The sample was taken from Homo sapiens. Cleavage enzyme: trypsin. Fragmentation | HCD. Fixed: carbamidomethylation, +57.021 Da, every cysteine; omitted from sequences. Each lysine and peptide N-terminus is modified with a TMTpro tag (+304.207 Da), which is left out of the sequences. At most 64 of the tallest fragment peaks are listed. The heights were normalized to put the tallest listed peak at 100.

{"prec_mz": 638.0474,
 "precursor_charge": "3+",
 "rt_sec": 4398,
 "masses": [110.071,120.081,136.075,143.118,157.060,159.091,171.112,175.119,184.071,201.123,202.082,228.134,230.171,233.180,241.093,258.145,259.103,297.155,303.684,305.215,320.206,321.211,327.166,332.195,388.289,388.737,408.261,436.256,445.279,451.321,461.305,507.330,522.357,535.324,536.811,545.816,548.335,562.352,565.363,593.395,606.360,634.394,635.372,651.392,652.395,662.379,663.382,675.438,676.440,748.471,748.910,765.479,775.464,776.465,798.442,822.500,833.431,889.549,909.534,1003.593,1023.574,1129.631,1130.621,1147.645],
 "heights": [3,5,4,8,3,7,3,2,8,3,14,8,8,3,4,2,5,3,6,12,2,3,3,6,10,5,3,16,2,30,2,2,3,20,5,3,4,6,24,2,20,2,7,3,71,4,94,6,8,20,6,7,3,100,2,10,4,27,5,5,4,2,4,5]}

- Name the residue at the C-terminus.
  Lysine (K)

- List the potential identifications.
  MVAGLLNSGISNK (99%)

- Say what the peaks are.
  776.465: b5
663.382: b4
652.395: y3
451.321: y1
889.549: b6
565.363: y2
535.324: b2
606.360: b3
748.471: a5
436.256: b1
202.082: internal NS
305.215: cleaved tag
822.500: y5
228.134: internal LN
184.071: internal NS-H2O
143.118: internal VA-CO
635.372: y3-NH3
765.479: y4
909.534: y6
1147.645: b9
1003.593: b7
259.103: internal NSG
1130.621: b9-NH3
241.093: internal NSG-H2O
548.335: y2-NH3
1023.574: y7
408.261: a1
201.123: internal IS
171.112: internal VA
1129.631: b9-H2O
258.145: internal SGI
507.330: a2

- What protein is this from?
  Protein PRR14L (PRR14L, Q5THK1), residues 876 to 888.

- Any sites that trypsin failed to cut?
  No.